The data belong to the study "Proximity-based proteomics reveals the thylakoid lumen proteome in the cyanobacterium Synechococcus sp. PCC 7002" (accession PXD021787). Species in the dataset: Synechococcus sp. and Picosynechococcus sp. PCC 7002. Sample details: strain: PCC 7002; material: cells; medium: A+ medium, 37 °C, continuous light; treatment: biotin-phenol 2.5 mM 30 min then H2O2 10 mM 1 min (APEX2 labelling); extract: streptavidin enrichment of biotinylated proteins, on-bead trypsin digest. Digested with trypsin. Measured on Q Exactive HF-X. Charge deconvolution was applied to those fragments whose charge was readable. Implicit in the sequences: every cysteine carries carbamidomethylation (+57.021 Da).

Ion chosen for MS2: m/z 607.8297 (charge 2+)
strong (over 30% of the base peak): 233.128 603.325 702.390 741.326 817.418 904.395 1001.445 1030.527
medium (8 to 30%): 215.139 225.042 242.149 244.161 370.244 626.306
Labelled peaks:
  242.149 b3
  603.325 y4
  702.390 y5
  817.418 y6
  1030.527 y9
Rank 1: ALGGVDVPW[Dioxidation]IR - probable, 85% / another sequence or form - unlikely, 15%
Mods: dioxidation on W9; Theoretical neutral mass: 1213.6455 Da; Precursor error: -0.6 ppm; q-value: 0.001; From protein: Ribosomal protein uS12 methylthiotransferase RimO (rimO, B1XPZ7); Residues: 219-229; Residues whose order the peaks leave open: A1-L2, G4-V5, P8-R11